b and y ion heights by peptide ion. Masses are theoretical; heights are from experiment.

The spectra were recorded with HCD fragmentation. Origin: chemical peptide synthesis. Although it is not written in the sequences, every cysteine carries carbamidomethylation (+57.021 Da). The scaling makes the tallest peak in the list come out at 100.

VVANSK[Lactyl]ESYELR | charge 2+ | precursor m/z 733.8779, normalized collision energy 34
175.119 = 24.2 (y1)
199.144 = 50.9 (b2)
270.181 = 10.1 (b3)
288.203 = 23.9 (y2)
384.224 = 2.2 (b4)
417.246 = 7.9 (y3)
471.256 = 1.4 (b5)
498.753 = 1.9 (y7^2)
542.269 = 4.2 (y8^2)
580.309 = 11.1 (y4)
590.280 = 2.9 (b10^2)
599.291 = 2.2 (y9^2)
634.810 = 1.2 (y10^2)
667.341 = 42.8 (y5)
796.384 = 55.6 (y6)
996.500 = 32.3 (y7)
1083.532 = 51.8 (y8)
1179.553 = 2.5 (b10)
1197.575 = 47.2 (y9)
1268.612 = 100.0 (y10)
1367.680 = 5.0 (y11)

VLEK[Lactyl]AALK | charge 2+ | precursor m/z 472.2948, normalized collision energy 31
147.113 = 51.5 (y1)
213.160 = 29.6 (b2)
260.197 = 9.0 (y2)
307.181 = 0.9 (b5^2)
331.234 = 15.7 (y3)
342.202 = 8.5 (b3)
366.219 = 4.6 (y6^2)
402.271 = 20.9 (y4)
422.761 = 27.7 (y7^2)
602.387 = 32.4 (y5)
684.393 = 5.0 (b6)
731.430 = 100.0 (y6)
844.514 = 58.6 (y7)

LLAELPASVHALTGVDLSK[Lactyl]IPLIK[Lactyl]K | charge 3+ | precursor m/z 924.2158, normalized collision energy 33
147.113 = 5.4 (y1)
227.175 = 41.9 (b2)
298.213 = 18.6 (b3)
335.729 = 2.0 (y5^2)
347.229 = 43.2 (y2)
427.255 = 30.8 (b4)
460.313 = 16.2 (y3)
540.339 = 4.5 (b5)
573.397 = 3.5 (y4)
670.450 = 100.0 (y5)
783.534 = 15.5 (y6)
794.441 = 1.0 (b16^2)
939.059 = 4.1 (y16^2)
983.650 = 7.0 (y7)
1031.588 = 1.1 (b10)
1032.109 = 1.2 (y18^2)
1070.682 = 10.9 (y8)
1102.625 = 2.1 (b11)
1116.154 = 15.1 (y20^2)
1172.696 = 1.5 (y21^2)
1183.766 = 4.7 (y9)
1215.710 = 1.6 (b12)
1237.217 = 1.0 (y22^2)
1272.736 = 3.2 (y23^2)
1298.793 = 7.2 (y10)
1454.883 = 5.9 (y12)
1472.847 = 1.5 (b15)
1555.931 = 6.8 (y13)
1587.874 = 3.3 (b16)
1669.015 = 3.5 (y14)
1740.052 = 3.3 (y15)
1787.990 = 3.1 (b18)

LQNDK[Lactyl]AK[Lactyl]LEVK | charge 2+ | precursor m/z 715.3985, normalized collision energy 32
147.113 = 100.0 (y1)
242.150 = 70.3 (b2)
246.181 = 43.8 (y2)
336.172 = 3.4 (b5^2)
356.193 = 11.8 (b3)
375.224 = 43.6 (y3)
471.220 = 17.6 (b4)
488.308 = 23.8 (y4)
688.424 = 15.0 (y5)
759.461 = 59.2 (y6)
942.489 = 23.3 (b7)
959.577 = 8.6 (y7)
1074.604 = 14.3 (y8)
1188.647 = 51.2 (y9)
1316.706 = 6.0 (y10)